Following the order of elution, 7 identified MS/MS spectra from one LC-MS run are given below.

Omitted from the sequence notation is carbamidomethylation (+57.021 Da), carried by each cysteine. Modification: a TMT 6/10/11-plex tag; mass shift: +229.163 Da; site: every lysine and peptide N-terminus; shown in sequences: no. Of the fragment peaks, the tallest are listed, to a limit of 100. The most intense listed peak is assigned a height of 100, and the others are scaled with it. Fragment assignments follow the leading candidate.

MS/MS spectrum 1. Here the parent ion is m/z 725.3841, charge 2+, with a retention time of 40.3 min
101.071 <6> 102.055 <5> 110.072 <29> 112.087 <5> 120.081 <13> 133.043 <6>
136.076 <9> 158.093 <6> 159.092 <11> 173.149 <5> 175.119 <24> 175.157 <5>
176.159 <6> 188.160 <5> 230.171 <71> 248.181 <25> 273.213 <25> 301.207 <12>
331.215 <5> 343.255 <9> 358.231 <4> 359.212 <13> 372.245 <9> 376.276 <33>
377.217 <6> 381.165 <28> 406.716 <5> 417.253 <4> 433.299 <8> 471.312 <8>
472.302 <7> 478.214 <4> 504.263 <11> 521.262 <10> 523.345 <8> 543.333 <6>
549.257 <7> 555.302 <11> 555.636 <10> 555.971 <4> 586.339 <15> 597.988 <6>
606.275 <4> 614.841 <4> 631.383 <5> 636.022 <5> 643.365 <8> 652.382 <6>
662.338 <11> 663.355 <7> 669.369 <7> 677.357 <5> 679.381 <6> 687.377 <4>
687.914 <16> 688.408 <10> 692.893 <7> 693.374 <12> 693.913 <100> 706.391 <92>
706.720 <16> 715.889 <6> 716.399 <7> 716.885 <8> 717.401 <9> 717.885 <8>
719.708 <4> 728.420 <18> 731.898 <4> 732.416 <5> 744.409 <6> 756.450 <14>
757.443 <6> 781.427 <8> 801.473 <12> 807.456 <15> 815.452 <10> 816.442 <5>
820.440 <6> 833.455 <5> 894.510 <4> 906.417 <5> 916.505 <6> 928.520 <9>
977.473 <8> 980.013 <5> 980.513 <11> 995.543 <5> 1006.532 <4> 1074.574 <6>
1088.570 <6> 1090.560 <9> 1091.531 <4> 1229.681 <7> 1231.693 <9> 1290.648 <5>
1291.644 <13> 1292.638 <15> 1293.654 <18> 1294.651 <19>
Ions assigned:
102.055,imm E
112.087,imm R-NH3
133.043,imm C(cam)
158.093,y1-NH3
159.092,imm W
175.119,y1
230.171,intact tag
331.215,a1
359.212,b1
472.302,b2
543.333,b3
744.409,b5
815.452,b6
906.417,y7
928.520,b7
977.473,y8
1088.570,b8
1090.560,y9
Peptide: ELASNALCWR selected as M+1
ID confidence: high, 90%
Mods: only the fixed ones | Molecular formula: C60[13C]4H102N17[15N]O18S

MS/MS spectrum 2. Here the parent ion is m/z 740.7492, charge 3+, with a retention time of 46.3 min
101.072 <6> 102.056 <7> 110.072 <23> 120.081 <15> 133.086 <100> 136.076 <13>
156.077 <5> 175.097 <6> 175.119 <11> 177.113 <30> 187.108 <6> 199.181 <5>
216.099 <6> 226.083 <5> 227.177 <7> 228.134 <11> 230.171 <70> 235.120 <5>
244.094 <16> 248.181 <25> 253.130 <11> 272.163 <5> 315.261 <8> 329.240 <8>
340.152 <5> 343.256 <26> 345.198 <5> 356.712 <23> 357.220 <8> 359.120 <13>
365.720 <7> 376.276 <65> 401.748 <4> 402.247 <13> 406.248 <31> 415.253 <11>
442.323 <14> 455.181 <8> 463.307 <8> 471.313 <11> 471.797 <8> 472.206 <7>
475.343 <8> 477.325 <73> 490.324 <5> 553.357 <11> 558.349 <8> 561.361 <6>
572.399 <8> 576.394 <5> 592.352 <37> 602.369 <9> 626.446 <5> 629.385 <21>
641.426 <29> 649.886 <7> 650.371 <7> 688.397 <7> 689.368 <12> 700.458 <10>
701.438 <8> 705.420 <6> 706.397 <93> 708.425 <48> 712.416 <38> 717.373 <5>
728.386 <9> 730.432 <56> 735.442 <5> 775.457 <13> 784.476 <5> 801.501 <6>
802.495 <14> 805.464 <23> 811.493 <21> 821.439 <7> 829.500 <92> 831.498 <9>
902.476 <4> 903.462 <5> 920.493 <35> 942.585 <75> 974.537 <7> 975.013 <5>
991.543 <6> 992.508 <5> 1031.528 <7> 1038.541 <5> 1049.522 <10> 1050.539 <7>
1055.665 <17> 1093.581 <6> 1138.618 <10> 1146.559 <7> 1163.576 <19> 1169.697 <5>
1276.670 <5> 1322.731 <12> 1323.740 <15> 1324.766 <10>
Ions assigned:
101.072,imm Q
102.056,imm E
199.181,int LL-CO
216.099,int QS
226.083,int NE-H2O
227.177,int LL
228.134,int LN
230.171,intact tag
244.094,int NE
272.163,int ATV
315.261,a1
343.256,b1
359.120,int NED
376.276,y1
471.313,b2
472.206,int LNED
477.325,y2
558.349,b3
592.352,y3
629.385,b4
689.368,y4-NH3
706.397,y4
712.416,b5-H2O
730.432,b5
801.501,a6
805.464,y5
811.493,b6-H2O
829.500,b6
902.476,y6-H2O
903.462,y6-NH3
920.493,y6
942.585,b7
1031.528,y7-H2O
1055.665,b8
1146.559,y8-NH3
1163.576,y8
1276.670,y9
Peptide: IQSATVLLNEDVNDTK selected as M+2
ID confidence: high, 90%
Mods: only the fixed ones | Molecular formula: C90[13C]8H166N22[15N]2O33

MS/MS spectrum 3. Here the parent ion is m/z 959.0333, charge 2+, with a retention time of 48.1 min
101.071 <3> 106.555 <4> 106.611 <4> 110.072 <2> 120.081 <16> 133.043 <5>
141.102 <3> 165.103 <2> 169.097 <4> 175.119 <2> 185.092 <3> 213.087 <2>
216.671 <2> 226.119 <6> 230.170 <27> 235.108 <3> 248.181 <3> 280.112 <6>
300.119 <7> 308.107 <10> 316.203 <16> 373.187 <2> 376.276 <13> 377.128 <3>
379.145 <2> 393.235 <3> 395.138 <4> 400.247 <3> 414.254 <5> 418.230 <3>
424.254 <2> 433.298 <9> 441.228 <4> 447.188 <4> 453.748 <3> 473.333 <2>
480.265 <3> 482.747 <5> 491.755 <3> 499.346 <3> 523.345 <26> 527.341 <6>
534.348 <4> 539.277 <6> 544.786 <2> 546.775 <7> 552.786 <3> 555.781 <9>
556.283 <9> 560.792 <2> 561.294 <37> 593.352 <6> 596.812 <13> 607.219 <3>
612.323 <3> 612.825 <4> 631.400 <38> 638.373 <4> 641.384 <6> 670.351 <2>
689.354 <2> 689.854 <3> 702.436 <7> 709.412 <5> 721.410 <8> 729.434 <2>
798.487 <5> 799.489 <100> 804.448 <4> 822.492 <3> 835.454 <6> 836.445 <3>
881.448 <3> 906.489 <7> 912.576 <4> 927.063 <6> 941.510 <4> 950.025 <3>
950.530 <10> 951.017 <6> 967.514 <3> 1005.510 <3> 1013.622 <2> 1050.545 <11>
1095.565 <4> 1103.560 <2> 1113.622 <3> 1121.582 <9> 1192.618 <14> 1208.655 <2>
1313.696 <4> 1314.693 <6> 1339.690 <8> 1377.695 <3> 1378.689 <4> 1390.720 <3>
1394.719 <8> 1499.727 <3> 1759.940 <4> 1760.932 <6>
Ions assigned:
101.071,imm Q
120.081,imm F
230.170,intact tag
376.276,y1
414.254,b2
499.346,a3
523.345,y2
527.341,b3
638.373,y3
641.384,b4
709.412,y4
804.448,b5
822.492,y5
950.025,parent-H2O^2
950.530,parent-NH3^2
967.514,b6
1095.565,b7
1113.622,y7
1208.655,b8
1377.695,b10-NH3
1378.689,b10-NH3+i
1390.720,y9
1394.719,b10
Peptide: PSINYYQLADFK
ID confidence: very high, 99%
Mods: only the fixed ones | Molecular formula: C85[13C]8H139N17[15N]2O24

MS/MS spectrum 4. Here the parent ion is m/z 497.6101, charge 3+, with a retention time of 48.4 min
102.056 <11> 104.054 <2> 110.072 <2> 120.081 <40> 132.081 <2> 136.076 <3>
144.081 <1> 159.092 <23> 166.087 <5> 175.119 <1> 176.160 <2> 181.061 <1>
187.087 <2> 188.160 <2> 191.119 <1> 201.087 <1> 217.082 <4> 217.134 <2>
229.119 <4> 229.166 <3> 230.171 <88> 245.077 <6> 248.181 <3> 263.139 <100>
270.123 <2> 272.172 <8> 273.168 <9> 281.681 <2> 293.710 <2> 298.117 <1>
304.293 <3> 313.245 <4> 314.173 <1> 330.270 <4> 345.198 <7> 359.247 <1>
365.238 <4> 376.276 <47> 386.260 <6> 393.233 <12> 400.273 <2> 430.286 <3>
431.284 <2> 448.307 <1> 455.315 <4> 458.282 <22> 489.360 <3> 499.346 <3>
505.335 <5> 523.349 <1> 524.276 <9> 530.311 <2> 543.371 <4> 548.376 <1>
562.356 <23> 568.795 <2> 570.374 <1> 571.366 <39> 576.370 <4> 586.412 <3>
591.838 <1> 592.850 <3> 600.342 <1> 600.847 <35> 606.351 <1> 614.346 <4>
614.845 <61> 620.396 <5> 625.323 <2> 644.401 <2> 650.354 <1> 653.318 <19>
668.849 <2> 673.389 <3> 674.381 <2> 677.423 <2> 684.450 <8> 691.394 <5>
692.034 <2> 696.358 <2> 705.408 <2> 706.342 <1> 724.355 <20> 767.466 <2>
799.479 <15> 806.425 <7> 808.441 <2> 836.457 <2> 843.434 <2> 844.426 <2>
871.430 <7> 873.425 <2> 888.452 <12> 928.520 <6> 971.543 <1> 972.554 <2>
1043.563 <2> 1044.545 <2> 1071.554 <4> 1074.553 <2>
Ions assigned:
102.056,imm E
104.054,imm M
120.081,imm F
136.076,imm Y
166.087,y1
230.171,intact tag
263.139,y2
365.238,a1
393.233,b1
524.276,b2
576.370,int AFK
614.845,b6^2
620.396,y3
625.323,a3
653.318,b3
696.358,a4
706.342,b4-H2O
724.355,b4
767.466,y4
843.434,a5
871.430,b5
Peptide: YMEAFKPF
ID confidence: very high, 99%
Mods: only the fixed ones | Molecular formula: C67[13C]8H109N11[15N]2O16S | Specificity: one end was not made by the enzyme

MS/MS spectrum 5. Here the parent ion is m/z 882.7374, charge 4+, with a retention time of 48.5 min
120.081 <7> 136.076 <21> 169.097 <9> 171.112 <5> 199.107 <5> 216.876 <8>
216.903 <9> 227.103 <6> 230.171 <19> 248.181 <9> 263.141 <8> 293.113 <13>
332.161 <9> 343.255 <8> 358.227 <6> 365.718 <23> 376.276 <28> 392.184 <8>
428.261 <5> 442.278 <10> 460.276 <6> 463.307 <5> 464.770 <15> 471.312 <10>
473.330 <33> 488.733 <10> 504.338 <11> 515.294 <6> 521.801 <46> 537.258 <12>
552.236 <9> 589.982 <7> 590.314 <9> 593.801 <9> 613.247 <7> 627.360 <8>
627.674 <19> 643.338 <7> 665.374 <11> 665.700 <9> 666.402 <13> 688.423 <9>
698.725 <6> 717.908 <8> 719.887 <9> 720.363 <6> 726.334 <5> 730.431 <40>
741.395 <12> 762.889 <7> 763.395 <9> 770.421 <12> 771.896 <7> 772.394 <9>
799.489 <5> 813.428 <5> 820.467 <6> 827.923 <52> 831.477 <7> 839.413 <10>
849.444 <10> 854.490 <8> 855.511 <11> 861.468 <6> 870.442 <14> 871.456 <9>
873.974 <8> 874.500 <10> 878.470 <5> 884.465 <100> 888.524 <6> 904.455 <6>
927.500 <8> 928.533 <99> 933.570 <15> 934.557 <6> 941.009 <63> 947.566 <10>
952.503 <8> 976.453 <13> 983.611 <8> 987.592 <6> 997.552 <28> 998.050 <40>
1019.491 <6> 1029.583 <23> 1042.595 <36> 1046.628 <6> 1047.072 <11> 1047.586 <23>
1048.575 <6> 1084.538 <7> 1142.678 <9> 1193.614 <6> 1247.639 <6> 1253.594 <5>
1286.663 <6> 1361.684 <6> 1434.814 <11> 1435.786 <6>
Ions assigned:
136.076,imm Y
171.112,int TP-CO
199.107,int TP
227.103,int PE
230.171,intact tag
263.141,int VY
293.113,int YE
365.718,y4^2
376.276,y1
392.184,int VYE
464.770,y6^2
504.338,y2
515.294,y7^2
521.801,b5^2
613.247,int PPSDTD
627.360,y9-H2O^2
719.887,b9^2
730.431,y4
827.923,b11^2
831.477,y5
884.465,b12^2
928.533,y6
941.009,b13^2
997.552,b14^2
998.050,b14^2+i
1029.583,y7
1042.595,b5
1047.072,b15^2
1142.678,y8
Peptide: NKPEDPPSDTDILIVYELTPTPEQK selected as M+1
ID confidence: very high, 99%
Mods: only the fixed ones | Molecular formula: C150[13C]12H259N32[15N]3O51

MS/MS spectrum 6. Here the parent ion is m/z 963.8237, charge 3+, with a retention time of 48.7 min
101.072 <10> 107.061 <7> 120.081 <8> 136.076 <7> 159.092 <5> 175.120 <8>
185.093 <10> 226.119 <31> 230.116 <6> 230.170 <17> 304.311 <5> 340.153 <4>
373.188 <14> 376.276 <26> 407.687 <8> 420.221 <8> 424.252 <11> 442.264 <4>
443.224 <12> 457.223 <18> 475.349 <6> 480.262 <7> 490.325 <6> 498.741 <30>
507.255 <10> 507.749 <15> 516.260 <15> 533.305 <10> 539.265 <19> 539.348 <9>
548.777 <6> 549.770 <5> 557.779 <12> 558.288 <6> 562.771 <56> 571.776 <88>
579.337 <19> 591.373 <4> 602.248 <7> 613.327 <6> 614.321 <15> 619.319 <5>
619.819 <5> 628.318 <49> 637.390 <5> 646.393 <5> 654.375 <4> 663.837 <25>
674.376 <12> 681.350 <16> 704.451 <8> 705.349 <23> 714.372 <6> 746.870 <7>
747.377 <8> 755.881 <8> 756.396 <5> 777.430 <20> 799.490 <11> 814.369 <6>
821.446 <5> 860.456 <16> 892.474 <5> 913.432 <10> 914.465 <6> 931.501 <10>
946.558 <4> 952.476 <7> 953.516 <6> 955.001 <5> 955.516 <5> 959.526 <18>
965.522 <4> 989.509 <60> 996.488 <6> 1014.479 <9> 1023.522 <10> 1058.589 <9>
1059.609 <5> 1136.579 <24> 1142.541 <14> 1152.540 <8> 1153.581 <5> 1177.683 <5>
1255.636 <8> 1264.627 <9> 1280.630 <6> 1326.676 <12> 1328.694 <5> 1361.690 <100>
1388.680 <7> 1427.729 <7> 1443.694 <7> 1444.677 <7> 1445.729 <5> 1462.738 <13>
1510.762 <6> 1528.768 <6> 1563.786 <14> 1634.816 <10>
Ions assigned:
101.072,imm Q
136.076,imm Y
159.092,imm W
175.120,y1
230.170,intact tag
579.337,y5
674.376,b4
821.446,y7
860.456,b5
952.476,y8
959.526,b6
1023.522,y9
1058.589,b7
1152.540,y10
1280.630,y11
1328.694,b11-H2O
1427.729,b12-H2O
1443.694,y12
Peptide: VDMVWVVGGSSVYQEAMNQPGHLR selected as M+1
ID confidence: high, 90%
Mods: only the fixed ones | Molecular formula: C124[13C]4H199N34[15N]O37S2

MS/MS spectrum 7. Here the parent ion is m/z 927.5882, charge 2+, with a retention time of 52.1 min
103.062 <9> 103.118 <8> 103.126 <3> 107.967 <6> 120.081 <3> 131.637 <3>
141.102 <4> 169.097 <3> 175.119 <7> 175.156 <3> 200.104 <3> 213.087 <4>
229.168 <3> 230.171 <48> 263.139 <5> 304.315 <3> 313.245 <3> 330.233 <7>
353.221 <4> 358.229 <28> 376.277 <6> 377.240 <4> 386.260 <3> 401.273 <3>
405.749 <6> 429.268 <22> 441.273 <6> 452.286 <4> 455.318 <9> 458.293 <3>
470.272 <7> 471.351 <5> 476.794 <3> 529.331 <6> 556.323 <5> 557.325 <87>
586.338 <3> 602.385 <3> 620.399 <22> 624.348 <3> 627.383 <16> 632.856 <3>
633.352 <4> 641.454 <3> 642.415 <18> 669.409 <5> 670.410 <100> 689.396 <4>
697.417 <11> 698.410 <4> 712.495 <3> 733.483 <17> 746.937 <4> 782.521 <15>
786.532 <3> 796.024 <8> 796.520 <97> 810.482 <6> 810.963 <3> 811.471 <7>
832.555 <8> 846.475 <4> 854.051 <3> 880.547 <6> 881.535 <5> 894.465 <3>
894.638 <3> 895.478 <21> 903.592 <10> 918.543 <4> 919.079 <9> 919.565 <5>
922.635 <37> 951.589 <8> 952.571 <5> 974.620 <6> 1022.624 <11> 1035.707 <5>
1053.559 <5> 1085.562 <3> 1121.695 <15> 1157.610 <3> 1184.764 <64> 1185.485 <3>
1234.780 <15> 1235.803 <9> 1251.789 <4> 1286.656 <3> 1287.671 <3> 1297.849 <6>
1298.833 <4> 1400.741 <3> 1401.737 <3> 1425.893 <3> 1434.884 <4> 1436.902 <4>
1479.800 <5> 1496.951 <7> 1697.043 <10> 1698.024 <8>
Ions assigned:
120.081,imm F
200.104,int AQ
230.171,intact tag
263.139,y2
330.233,a1
353.221,int PLAA
358.229,b1
401.273,a2
429.268,b2
452.286,int QIPL
455.318,int KP
471.351,int IK
529.331,a3
557.325,b3
602.385,y3-H2O
620.399,y3
641.454,int AVIK
642.415,a4
670.410,b4
733.483,y4
796.520,b11^2
832.555,y5
880.547,b6
903.592,y6
919.079,parent-NH3^2
951.589,b7
974.620,y7
1022.624,b8
1121.695,b9
1184.764,y9
1234.780,b10
1297.849,y10
1496.951,y12
Peptide: QAQIPLAAVIKPF
ID confidence: very high, 99%
Mods: only the fixed ones | Molecular formula: C83[13C]8H150N18[15N]2O20 | Specificity: one end was not made by the enzyme

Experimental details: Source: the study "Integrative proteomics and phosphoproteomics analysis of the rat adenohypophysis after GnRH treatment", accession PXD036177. Organism: Rattus norvegicus. Sample conditions: material: adenohypophysis; multiplexed conditions: negative control and GnRH (gonadorelin) treated. Proteolysis was carried out with trypsin. Data were collected with HCD fragmentation on Q Exactive HF.